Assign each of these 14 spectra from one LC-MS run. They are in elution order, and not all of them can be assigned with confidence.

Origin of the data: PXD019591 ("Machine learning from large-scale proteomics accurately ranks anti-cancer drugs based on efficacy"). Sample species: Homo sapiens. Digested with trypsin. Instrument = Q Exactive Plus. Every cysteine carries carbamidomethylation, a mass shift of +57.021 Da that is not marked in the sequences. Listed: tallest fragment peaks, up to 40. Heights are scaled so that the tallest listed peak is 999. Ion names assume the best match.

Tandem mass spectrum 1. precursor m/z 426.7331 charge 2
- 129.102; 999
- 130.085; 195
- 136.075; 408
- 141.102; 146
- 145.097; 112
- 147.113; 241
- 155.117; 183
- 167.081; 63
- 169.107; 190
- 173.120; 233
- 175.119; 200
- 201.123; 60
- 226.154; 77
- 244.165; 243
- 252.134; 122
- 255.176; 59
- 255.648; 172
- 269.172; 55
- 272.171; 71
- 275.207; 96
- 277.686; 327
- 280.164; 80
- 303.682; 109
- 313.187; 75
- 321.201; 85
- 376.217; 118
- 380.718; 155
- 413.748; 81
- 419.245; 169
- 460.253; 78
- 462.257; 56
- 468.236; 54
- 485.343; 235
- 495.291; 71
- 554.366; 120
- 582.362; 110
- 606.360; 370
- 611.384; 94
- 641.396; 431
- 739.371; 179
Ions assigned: no ion series assigned
Rank 1: no peptide assigned

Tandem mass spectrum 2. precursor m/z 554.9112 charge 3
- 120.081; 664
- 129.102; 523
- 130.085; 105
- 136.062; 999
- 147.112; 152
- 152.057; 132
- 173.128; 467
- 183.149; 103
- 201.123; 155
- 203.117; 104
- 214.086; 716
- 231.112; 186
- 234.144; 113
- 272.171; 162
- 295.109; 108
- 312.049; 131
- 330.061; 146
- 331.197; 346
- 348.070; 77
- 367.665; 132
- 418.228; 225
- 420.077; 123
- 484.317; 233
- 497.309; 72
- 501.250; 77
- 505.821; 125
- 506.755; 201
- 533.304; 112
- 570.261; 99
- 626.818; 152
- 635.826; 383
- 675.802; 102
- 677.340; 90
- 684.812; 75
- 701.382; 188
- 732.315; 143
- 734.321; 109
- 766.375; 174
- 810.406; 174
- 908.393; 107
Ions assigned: 147.112 (y1 +K), 234.144 (y2 +S), 331.197 (y3 +P), 418.228 (y4 +S), 701.382 (y7 +PSV), 684.812 (y12++), 295.109 (b2 +FM[Oxidation]), 129.102 (y1-H2O), 130.085 (y1-NH3), 635.826 (y12-H3PO4++), 675.802 (y12-H2O++), 231.112 (b2-CH4SO), 120.081 (immonium F)
Rank 1: FM[Oxidation]EQSRS[Phospho]PSVSPSK
ID confidence: 0.70
Other candidates: FM[Oxidation]EQS[Phospho]RSPSVSPSK (0.15)
Source protein: Syndetin (VPS50, Q96JG6) | Location: 488-501

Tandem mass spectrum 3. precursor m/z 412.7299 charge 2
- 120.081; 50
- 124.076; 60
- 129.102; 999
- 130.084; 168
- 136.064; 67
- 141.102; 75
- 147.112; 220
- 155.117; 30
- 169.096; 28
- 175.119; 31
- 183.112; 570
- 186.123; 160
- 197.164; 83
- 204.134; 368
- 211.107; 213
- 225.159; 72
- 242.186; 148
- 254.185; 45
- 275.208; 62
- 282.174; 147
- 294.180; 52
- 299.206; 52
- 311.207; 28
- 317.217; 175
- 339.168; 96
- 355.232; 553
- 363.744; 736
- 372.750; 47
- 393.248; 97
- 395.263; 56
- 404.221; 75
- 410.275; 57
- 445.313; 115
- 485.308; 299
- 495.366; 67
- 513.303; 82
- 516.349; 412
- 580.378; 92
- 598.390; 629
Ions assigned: no ion series assigned
Rank 1: not identified

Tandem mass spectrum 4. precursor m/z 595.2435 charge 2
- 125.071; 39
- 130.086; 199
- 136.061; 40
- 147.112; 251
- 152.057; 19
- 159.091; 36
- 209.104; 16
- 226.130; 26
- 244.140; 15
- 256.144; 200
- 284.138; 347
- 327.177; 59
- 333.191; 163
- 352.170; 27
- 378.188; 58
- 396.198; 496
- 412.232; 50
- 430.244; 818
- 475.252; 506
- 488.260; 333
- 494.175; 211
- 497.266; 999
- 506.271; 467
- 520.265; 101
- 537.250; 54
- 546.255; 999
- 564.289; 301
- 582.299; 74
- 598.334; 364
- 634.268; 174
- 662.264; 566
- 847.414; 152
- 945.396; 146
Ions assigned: 147.112 (y1 +K), 333.191 (y2 +W), 430.244 (y3 +P), 598.334 (y5 +PA), 244.140 (b2 +SR), 130.086 (y1-NH3), 412.232 (y3-H2O), 226.130 (b2-H2O), 327.177 (b3-H3PO4), 494.175 (b4-H3PO4), 662.264 (b6-H3PO4), 945.396 (b8-H3PO4), 546.255 (p-H3PO4++), 256.144 (int PW-CO), 284.138 (int PW), 159.091 (immonium W)
Rank 1: SRT[Phospho]S[Phospho]PAPWK
ID confidence: 0.60
Other candidates: S[Phospho]RTS[Phospho]PAPWK (0.40)
Source protein: Serine/arginine repetitive matrix protein 2 (SRRM2, Q9UQ35) | Location: 1854-1862

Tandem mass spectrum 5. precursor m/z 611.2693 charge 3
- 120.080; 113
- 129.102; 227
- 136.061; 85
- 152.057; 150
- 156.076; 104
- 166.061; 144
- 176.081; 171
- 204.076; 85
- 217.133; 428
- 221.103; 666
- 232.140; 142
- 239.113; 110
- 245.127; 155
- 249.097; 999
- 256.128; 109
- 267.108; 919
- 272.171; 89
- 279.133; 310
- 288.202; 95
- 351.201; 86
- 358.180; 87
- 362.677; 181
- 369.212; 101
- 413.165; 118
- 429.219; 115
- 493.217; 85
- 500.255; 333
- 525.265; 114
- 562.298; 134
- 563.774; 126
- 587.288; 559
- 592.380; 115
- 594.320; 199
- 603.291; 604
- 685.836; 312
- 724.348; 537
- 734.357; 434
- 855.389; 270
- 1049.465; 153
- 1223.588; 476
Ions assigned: no ion series assigned
Rank 1: unidentified

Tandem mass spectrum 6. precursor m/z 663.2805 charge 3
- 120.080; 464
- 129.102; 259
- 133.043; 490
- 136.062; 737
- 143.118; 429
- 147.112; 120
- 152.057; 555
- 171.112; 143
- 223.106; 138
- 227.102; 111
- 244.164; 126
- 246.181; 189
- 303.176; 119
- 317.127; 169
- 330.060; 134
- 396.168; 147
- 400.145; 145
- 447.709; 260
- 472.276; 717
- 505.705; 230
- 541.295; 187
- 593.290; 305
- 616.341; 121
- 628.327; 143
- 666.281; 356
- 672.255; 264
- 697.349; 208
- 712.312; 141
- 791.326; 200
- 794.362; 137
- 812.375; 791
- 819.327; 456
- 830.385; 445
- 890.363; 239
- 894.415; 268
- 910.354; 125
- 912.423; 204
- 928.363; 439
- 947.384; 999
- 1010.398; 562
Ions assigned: 147.112 (y1 +K), 697.349 (y7), 812.375 (y8 +D), 129.102 (y1-H2O), 593.290 (y6-NH3), 794.362 (y8-H2O), 120.080 (immonium F)
Rank 1: TS[Phospho]ETSTMRTTDSTSGAFK
ID confidence: 0.25
Other candidates: T[Phospho]SETSTMRTTDSTSGAFK (0.15); TSET[Phospho]STMRTTDSTSGAFK (0.10); TSETS[Phospho]TMRTTDSTSGAFK (0.05); something unlisted (0.45)

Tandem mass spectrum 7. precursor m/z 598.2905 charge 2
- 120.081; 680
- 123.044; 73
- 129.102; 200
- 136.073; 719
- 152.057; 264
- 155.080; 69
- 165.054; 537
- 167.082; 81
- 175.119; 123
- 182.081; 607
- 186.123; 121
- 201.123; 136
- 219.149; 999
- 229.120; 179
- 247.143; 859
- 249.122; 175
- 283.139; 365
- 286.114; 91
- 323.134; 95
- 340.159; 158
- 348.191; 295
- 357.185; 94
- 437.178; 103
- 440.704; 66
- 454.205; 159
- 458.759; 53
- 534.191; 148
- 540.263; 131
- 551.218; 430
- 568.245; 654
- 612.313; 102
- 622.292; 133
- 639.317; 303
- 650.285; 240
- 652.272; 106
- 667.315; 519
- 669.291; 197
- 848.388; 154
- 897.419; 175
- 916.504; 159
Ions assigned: no ion series assigned
Rank 1: unknown

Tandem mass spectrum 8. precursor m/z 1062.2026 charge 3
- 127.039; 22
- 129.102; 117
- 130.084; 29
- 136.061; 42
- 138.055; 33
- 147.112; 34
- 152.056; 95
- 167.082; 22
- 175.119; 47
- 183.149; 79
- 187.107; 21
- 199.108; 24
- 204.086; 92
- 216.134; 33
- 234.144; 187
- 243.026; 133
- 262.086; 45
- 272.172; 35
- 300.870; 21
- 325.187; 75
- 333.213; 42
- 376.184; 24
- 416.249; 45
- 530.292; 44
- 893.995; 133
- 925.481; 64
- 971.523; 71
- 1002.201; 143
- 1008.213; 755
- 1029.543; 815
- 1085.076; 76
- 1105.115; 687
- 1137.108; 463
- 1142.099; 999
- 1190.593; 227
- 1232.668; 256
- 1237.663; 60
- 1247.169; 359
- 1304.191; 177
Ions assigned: no ion series assigned
Rank 1: no confident match

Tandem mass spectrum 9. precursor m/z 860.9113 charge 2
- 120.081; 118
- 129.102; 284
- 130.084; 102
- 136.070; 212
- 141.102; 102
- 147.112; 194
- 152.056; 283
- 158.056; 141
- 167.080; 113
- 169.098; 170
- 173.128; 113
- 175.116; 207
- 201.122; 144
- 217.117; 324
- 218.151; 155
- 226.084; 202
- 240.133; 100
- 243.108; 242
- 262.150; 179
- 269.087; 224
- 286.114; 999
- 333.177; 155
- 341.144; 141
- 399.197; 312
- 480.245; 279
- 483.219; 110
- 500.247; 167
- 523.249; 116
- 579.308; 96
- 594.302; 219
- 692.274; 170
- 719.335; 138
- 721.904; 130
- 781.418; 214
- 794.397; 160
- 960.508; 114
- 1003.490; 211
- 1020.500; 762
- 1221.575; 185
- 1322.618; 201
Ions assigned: no ion series assigned
Rank 1: unassigned

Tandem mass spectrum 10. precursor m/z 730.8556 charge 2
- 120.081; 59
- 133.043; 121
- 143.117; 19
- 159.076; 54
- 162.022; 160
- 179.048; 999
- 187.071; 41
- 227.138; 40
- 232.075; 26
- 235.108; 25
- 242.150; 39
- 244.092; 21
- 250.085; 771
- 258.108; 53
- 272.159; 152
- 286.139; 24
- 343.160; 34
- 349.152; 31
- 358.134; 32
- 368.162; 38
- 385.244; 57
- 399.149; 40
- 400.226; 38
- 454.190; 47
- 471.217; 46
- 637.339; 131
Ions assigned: no ion series assigned
Rank 1: no peptide assigned

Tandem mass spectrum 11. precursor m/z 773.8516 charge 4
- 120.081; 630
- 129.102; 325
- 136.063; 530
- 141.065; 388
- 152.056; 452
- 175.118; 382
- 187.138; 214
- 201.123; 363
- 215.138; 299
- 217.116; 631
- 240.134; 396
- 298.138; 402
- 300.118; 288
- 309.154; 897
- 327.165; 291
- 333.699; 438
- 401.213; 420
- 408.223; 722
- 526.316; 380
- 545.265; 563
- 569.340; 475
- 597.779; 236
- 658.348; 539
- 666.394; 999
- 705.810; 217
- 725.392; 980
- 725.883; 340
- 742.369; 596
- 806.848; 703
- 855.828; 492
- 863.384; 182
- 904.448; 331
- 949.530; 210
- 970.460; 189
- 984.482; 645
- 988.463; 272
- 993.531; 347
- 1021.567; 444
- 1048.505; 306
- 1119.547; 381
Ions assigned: 175.118 (y1 +R), 401.213 (y3 +PE), 545.265 (y5 +GS), 658.348 (y6 +L), 988.463 (y9 +SQD), 855.828 (y15++), 984.482 (b9), 970.460 (y9-H2O), 597.779 (y11-H3PO4++), 705.810 (y13-H3PO4++), 806.848 (y15-H3PO4++), 863.384 (y16-H3PO4++), 298.138 (b3-H2O), 120.081 (immonium F)
Rank 1: DSLLDGHFVLATLSDTDS[Phospho]HSQDLGSPER
ID confidence: 0.60
Other candidates: DSLLDGHFVLATLSDTDSHS[Phospho]QDLGSPER (0.25); something unlisted (0.15)
Source protein: Cell cycle checkpoint control protein RAD9A (RAD9A, Q99638) | Location: 253-280

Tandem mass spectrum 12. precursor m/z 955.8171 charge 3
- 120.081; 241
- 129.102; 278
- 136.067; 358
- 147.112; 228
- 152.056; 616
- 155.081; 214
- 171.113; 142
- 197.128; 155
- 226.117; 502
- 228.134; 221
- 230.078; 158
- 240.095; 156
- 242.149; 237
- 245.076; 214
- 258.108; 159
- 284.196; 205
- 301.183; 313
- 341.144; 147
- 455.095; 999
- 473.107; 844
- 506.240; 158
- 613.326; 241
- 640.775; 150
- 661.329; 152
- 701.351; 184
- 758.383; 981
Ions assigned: no ion series assigned
Rank 1: no confident match

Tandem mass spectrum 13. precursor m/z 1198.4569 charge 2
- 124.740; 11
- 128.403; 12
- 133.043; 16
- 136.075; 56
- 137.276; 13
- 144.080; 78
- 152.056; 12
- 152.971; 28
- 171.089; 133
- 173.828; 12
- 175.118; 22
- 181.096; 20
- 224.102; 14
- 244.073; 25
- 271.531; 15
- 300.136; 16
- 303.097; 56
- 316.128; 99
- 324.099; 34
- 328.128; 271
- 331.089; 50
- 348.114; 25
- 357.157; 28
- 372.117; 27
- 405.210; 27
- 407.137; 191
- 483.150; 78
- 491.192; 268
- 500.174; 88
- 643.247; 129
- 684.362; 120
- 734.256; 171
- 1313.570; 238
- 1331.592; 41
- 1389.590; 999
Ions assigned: no ion series assigned
Rank 1: unknown

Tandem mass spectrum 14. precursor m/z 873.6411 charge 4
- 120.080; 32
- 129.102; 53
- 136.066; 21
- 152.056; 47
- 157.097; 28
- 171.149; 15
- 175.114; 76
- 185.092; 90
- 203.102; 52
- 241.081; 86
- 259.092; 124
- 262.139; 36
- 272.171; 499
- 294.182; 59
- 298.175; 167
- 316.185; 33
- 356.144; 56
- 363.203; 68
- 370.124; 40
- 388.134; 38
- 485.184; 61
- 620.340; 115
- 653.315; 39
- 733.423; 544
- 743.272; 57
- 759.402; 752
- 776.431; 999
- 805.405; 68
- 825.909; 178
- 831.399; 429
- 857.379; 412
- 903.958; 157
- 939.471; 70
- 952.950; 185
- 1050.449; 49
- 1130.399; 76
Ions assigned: no ion series assigned
Rank 1: no reliable match